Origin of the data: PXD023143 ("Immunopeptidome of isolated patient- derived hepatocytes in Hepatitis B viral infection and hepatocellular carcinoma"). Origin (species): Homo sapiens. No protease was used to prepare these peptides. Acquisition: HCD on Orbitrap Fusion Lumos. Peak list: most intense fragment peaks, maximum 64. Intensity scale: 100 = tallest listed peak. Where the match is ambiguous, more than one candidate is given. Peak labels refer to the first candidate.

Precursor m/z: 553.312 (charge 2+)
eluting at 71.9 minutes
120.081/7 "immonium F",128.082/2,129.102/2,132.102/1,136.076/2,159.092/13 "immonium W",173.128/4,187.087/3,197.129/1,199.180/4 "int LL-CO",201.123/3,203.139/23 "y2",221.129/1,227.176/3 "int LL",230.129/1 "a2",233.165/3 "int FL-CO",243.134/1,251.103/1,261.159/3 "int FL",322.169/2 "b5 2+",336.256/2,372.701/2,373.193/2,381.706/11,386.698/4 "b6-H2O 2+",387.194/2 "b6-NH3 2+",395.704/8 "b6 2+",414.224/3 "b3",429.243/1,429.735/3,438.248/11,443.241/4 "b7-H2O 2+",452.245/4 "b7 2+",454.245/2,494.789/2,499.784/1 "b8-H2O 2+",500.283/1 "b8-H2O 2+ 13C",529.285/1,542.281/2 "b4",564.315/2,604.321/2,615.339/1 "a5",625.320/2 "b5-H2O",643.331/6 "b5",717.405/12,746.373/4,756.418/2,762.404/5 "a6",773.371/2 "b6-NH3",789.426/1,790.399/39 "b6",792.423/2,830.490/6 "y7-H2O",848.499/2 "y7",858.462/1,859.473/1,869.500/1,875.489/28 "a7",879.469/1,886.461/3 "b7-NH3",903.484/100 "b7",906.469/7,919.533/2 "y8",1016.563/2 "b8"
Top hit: WARQTFLLA
Chance of being right: 99%
Molecular formula: C53H80N14O12 | Matched intensity: 75% | Cleavages seen: 8 of 8 | Source protein: Reelin (RELN, P78509) | Organism: Homo sapiens | Observed mass: 1104.609 Da | Residues the ladder does not order: none